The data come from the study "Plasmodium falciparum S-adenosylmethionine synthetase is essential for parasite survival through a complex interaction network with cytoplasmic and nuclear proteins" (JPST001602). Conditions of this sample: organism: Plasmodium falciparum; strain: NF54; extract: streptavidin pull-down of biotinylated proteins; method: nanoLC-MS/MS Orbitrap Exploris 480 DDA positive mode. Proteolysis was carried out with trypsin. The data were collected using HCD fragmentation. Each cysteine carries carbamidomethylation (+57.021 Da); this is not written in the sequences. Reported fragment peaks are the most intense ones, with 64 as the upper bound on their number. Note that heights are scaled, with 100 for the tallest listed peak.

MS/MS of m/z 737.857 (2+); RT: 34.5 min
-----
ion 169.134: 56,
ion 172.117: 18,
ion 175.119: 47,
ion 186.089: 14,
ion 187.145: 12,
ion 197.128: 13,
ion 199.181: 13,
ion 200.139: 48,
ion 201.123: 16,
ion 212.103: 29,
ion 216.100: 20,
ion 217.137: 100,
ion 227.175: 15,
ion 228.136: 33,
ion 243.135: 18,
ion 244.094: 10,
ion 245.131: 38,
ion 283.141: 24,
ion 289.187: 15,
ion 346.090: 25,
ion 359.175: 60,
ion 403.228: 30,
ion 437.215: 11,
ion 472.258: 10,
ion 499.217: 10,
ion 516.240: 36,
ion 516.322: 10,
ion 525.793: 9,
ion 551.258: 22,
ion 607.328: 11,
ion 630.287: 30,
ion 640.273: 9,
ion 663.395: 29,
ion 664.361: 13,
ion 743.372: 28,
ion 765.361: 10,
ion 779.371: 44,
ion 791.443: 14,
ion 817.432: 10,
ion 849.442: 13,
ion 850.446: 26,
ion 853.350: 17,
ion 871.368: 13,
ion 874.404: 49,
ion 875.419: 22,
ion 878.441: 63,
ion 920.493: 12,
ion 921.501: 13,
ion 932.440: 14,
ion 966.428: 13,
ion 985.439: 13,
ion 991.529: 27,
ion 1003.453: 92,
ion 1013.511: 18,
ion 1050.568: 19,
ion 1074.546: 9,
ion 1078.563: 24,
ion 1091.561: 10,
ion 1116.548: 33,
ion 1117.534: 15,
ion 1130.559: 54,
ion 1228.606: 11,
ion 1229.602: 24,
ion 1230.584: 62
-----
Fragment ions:
y1 175.119
y4 516.240
y5 630.287
y6 743.372
y7 874.404
y8 1003.453
y9 1116.548
y10 1230.584
b2 245.131
b3 359.175
b4 472.258
y4-NH3 499.217
y8-H2O 985.439
a2 217.137
What it could be:
  MINIEMLNPEDR - 0.99
Modified residues: none
Explained intensity: 37%
Bonds covered: 8 of 11
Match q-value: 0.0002
Peptide ends: one end was not made by the enzyme
Residues whose order the peaks leave open: M1-I2, P9-D11